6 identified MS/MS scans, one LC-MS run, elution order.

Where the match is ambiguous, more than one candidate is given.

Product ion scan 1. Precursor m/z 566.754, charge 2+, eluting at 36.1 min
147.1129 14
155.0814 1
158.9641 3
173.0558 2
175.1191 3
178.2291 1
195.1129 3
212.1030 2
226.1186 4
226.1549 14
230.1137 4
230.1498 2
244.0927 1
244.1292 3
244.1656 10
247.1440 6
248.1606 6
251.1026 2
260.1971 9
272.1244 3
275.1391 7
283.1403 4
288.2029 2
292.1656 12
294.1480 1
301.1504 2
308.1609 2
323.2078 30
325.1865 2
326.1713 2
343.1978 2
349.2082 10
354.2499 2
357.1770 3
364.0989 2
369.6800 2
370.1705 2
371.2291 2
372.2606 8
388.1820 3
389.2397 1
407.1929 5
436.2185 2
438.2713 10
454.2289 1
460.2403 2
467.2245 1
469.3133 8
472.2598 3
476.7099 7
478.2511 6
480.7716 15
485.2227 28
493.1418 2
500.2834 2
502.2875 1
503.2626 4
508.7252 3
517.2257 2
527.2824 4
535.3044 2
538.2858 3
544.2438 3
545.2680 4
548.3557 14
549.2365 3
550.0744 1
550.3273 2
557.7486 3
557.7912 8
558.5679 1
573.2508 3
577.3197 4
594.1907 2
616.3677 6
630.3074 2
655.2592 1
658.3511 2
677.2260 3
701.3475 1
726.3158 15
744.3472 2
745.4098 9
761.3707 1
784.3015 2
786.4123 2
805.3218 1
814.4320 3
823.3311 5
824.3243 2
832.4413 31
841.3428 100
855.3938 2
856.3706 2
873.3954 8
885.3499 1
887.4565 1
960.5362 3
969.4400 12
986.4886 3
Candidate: YKDC[+45.9877]VETTK
Confidence in the match: 0.99
Labelled peaks:
y1	147.1129
y2-H2O	230.1498
internal KD	244.1292
y2	248.1606
b2-NH3	275.1391
b2	292.1656
y3	349.2082
internal DC[+45.9877]V	364.0989
b3	407.1929
y4-H2O	460.2403
y8-NH3 2+	476.7099
y4	478.2511
y8 2+	485.2227
internal DC[+45.9877]VE	493.1418
p-H2O 2+	557.7486
y5	577.3197
b5	655.2592
y6	726.3158
b6	784.3015
y7-H2O	823.3311
y7-NH3	824.3243
y7	841.3428
b7	885.3499
y8	969.4400
Likely interfering peptide: GDKSELNEIK (2+, m/z 566.80): b2 173.0558, y2 260.1971, b3 301.1504, b4 388.1820, y3 389.2397, b5 517.2257, y5 616.3677, b6 630.3074, y6 745.4098, y7 832.4413, b8 873.3954, y8 960.5362

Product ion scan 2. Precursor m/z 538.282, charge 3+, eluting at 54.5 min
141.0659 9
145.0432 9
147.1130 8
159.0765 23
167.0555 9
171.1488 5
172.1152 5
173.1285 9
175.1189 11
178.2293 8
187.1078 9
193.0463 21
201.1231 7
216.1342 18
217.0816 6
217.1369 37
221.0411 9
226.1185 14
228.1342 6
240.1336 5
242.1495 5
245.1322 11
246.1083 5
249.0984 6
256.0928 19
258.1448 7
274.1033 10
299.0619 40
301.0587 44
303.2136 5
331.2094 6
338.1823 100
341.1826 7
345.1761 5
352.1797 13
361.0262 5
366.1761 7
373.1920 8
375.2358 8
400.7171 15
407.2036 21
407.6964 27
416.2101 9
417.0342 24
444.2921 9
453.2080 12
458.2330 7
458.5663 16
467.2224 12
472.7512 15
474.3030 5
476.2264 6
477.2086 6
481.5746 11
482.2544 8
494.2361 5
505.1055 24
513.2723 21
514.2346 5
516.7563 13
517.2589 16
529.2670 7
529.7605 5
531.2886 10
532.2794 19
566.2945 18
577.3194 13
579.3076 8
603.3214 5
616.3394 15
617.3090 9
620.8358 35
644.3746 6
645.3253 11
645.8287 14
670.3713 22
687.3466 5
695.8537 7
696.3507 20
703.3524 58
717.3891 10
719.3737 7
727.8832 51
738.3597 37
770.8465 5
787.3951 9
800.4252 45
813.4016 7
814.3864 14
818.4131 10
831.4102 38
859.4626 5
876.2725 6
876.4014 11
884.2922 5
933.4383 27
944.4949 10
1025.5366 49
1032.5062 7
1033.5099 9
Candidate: GTDVSKPQPSGDLVGR
Confidence in the match: 0.99
Labelled peaks:
b2-H2O	141.0659
b2	159.0765
y1	175.1189
a3	246.1083
b3-H2O	256.0928
b3	274.1033
y3	331.2094
y8 2+	400.7171
y4	444.2921
internal PQPSG	467.2224
y10 2+	513.2723
p-H2O 3+	532.2794
y11 2+	577.3194
y6	616.3394
y12 2+	620.8358
y13 2+	670.3713
y14-NH3 2+	719.3737
y14 2+	727.8832
y8	800.4252
y10	1025.5366
Likely interfering peptide: MLQHIDYR (2+, m/z 538.27): b2 245.1322, y2 338.1823, b3 373.1920, y3 453.2080, y4 566.2945, y5 703.3524, b6 738.3597, y6 831.4102, y7 944.4949

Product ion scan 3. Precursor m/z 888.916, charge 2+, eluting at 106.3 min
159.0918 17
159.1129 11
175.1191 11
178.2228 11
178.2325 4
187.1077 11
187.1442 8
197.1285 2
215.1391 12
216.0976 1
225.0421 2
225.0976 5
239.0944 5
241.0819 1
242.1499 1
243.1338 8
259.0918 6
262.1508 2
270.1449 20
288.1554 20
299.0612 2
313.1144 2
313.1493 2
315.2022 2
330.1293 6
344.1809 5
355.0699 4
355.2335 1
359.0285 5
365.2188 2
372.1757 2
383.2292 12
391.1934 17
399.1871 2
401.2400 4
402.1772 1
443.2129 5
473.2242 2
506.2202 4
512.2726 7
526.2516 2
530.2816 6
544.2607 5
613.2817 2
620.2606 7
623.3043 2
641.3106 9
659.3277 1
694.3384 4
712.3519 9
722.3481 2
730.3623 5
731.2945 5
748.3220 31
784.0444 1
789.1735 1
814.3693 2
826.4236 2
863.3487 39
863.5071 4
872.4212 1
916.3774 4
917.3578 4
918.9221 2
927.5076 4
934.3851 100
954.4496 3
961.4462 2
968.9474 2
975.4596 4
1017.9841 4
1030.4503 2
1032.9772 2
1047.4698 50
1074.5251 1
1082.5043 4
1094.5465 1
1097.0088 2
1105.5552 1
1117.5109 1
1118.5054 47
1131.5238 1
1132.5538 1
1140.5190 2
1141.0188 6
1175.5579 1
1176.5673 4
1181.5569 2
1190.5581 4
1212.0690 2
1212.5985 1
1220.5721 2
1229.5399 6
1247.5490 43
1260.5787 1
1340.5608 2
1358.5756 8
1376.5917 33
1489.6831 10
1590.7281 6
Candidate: SVTLEEAIADQNDSER
Confidence in the match: 0.99
Labelled peaks:
a2	159.1129
y1	175.1191
b2	187.1077
internal TL-CO	187.1442
internal TL-H2O	197.1285
internal TL	215.1391
internal EE-H2O	241.0819
internal LE	243.1338
internal EE	259.0918
b3-H2O	270.1449
b3	288.1554
internal EEA	330.1293
internal TLE	344.1809
internal LEE	372.1757
b4-H2O	383.2292
y3	391.1934
b4	401.2400
internal LEEA	443.2129
internal TLEE	473.2242
y4	506.2202
b5-H2O	512.2726
b5	530.2816
y5	620.2606
b6-H2O	641.3106
b6	659.3277
b7-H2O	712.3519
b7	730.3623
y6-NH3	731.2945
y6	748.3220
y7	863.3487
y8-H2O	916.3774
y8-NH3	917.3578
y8	934.3851
y9-NH3	1030.4503
y9	1047.4698
y10	1118.5054
y11-H2O	1229.5399
y11	1247.5490
y12-H2O	1358.5756
y12	1376.5917
y13	1489.6831
y14	1590.7281

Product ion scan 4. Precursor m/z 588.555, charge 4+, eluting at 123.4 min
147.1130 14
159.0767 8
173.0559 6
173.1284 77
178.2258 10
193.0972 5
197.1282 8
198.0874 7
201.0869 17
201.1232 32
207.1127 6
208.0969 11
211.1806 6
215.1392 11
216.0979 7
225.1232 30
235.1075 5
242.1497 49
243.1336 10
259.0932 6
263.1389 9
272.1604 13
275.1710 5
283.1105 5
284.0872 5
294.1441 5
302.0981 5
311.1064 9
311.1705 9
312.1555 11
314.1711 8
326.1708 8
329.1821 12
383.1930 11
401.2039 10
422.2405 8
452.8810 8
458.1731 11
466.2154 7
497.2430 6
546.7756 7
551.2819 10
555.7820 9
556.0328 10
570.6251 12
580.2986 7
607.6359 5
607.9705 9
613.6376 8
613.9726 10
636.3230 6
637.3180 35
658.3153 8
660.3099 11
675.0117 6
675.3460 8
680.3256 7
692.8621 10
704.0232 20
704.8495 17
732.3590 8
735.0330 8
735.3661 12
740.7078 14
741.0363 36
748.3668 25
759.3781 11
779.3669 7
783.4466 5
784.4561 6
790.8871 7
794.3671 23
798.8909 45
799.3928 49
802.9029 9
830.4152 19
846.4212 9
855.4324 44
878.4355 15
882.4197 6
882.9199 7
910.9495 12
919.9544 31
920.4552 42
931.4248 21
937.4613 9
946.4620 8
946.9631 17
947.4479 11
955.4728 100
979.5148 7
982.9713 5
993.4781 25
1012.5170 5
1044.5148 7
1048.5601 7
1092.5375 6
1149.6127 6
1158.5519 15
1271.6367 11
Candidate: LQSIAELTSHLNIHNEEFQK
Confidence in the match: 0.99
Labelled peaks:
y1	147.1130
internal SI-CO	173.1284
internal LT-H2O	197.1282
internal QS-H2O	198.0874
internal AE	201.0869
internal SI	201.1232
internal LT	215.1392
internal QS	216.0979
b2-NH3	225.1232
b2	242.1497
internal EL	243.1336
internal EE	259.0932
internal SIA	272.1604
y2	275.1710
b3-H2O	311.1705
b3-NH3	312.1555
internal IAE	314.1711
b3	329.1821
internal SIAE	401.2039
y3	422.2405
y7 2+	466.2154
y4	551.2819
y14 3+	570.6251
y15 3+	613.6376
y15 3+ M+1	613.9726
y10 2+	636.3230
y16 3+	637.3180
y17 3+	675.0117
y17 3+ M+1	675.3460
y5	680.3256
y18 3+	704.0232
y11 2+	704.8495
y12 2+	748.3668
y6	794.3671
y13 2+	798.8909
y13 2+ M+1	799.3928
y14-H2O 2+	846.4212
y14 2+	855.4324
y15-H2O 2+	910.9495
y15 2+	919.9544
y15 2+ M+1	920.4552
y7	931.4248
y16-H2O 2+	946.4620
y16-NH3 2+	946.9631
y16 2+	955.4728
y8	1044.5148
y9	1158.5519
y10	1271.6367

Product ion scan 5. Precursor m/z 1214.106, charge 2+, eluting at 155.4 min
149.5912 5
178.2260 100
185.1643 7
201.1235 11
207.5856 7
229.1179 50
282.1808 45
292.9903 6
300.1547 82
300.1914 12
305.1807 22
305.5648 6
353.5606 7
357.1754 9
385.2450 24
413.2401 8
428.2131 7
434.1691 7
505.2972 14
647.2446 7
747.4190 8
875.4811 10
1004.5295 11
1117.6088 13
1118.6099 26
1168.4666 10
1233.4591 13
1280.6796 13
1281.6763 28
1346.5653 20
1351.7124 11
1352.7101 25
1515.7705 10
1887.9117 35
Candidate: VEAIQSGNNYAYLEQLESLSAK
Confidence in the match: 0.99
Labelled peaks:
a2	201.1235
b2	229.1179
b3	300.1547
y3	305.1807
a4	385.2450
b4	413.2401
y5	505.2972
y7	747.4190
y8	875.4811
y9	1004.5295
y10	1117.6088
y11	1280.6796
y12	1351.7124

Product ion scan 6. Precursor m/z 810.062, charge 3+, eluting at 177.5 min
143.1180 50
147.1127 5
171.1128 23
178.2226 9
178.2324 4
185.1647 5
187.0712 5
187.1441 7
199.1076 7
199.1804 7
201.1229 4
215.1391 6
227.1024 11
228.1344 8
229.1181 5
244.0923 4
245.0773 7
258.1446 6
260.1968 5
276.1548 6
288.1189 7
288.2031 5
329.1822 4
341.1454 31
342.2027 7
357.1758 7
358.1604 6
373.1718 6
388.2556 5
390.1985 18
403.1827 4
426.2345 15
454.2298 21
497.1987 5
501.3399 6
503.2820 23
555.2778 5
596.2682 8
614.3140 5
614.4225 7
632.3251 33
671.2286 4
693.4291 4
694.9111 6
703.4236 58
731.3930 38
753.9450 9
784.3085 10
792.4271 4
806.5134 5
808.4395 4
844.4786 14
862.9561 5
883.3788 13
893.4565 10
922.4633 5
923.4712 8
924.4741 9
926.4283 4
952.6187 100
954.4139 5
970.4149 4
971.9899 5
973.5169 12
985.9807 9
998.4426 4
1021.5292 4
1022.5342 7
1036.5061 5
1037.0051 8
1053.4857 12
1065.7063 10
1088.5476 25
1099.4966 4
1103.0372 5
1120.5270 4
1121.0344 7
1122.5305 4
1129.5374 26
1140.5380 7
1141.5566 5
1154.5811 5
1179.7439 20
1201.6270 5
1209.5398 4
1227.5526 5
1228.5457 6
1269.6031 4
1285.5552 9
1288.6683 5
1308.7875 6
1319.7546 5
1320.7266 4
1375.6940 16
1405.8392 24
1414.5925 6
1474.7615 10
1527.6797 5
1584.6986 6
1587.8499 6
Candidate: AVGETPC[+45.9877]HLVSSLDELVELNEK
Confidence in the match: 0.99
Labelled peaks:
a2	143.1180
y1	147.1127
b2	171.1128
internal GE	187.0712
internal TP	199.1076
internal SL	201.1229
b3	228.1344
internal LD	229.1181
internal NE	244.0923
internal DE	245.0773
y2-H2O	258.1446
y2	276.1548
internal GET	288.1189
a4	329.1822
internal ELV	342.2027
b4	357.1758
internal LDE	358.1604
y3-NH3	373.1718
y3	390.1985
internal SSLD	403.1827
internal PC[+45.9877]HL	497.1987
y4	503.2820
b6	555.2778
internal PC[+45.9877]HLV	596.2682
y5-H2O	614.3140
y5	632.3251
y6	731.3930
y7	844.4786
y15 2+	862.9561
a9	926.4283
b9	954.4139
y8	973.5169
y17 2+	985.9807
y18 2+	1036.5061
y18 2+ M+1	1037.0051
b10	1053.4857
y9	1088.5476
y20-H2O 2+	1120.5270
y20-NH3 2+	1121.0344
y20 2+	1129.5374
y10	1201.6270
b12-H2O	1209.5398
b12	1227.5526
b12 M+1	1228.5457
y11	1288.6683
y12	1375.6940
y13	1474.7615
b15	1584.6986
y14	1587.8499
Likely interfering peptide: ITPENLPQILLQLK (2+, m/z 810.49): b2 215.1391, y2 260.1968, y3 388.2556, y4 501.3399, y5 614.4225, y8 952.6187, y9 1065.7063, y10 1179.7439, y11 1308.7875, y12 1405.8392

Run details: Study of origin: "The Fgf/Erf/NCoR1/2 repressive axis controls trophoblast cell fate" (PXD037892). The sample comes from Mus musculus. The sample: strain: TSGFP trophoblast stem cell line; material: trophoblast stem cells; genotype: Tbl1x-3xFlag overexpression; treatment: PD0325901; dose: 3 µM; extract: anti-FLAG co-immunoprecipitation of nuclear extract, on-bead digest; method: Orbitrap Fusion Lumos. Protease used: trypsin. For these spectra the fragmentation method was HCD.